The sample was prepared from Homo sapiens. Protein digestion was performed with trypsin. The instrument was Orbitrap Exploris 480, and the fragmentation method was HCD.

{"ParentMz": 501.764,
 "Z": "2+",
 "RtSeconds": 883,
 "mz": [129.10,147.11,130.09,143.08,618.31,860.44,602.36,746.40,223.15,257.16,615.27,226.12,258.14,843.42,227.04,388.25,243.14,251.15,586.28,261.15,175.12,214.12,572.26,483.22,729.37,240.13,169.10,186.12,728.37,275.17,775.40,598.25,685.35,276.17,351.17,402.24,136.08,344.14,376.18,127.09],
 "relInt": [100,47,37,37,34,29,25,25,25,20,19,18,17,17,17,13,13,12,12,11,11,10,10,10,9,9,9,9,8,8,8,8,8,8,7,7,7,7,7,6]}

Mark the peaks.
129.10 y1-18
130.09 y1-17
143.08 b1
147.11 y1
243.14 internal NK
257.16 y2-18
258.14 y2-17
275.17 y2
344.14 internal DDI
388.25 y3
483.22 b4-17
598.25 b5-17
615.27 b5
618.31 y5
729.37 y6-17
746.40 y6
843.42 y7-17
860.44 y7

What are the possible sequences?
[+43.0058]-VNKDDIQK, probability 0.90

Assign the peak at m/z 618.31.
Peak m/z 618.31 -> y5: the last 5 residues (DDIQK), charge 1+.

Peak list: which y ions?
y1, y2, y3, y5, y6 and y7.

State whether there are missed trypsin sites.
missed=1; after K3.